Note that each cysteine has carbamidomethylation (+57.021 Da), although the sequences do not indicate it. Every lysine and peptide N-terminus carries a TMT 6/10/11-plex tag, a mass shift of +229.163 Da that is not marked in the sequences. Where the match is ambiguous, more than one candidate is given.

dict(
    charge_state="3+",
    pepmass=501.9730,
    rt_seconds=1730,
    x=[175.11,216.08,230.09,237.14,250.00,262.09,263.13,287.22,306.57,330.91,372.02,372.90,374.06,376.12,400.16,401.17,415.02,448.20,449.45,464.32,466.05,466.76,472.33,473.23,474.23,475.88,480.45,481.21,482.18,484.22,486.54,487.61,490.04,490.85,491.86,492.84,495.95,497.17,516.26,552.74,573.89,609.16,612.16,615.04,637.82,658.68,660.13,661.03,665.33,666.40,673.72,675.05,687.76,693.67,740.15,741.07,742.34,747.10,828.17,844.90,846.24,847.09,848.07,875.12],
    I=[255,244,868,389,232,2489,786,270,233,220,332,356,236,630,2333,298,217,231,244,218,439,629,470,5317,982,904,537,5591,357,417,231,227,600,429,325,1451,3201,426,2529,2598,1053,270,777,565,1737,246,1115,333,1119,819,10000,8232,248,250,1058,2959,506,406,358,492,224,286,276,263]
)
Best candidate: GIPYSQRPK - very strong, 99%
Mods: only the fixed ones; Theoretical neutral mass: 1502.8975 Da; Precursor error: -0.2 ppm; Cleavages seen: 5 of 8; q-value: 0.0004; Species: Mus musculus
Annotation:
y1 +K: 376.12
y2 +P: 473.23
y7^2+: 552.74
b1 +G: 287.22
b2 +I: 400.16
b4 +PY: 660.13
b7^2+ +SQR: 516.26
parent-18^3+: 495.95
b2 13C: 401.17
y2 13C: 474.23
b4 13C: 661.03

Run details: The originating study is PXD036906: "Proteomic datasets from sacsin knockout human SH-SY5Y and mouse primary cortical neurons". Origin (species): Mus musculus. The proteins were cleaved with trypsin. Fragmentation technique: CID. Fragment tolerance: 0.5 m/z.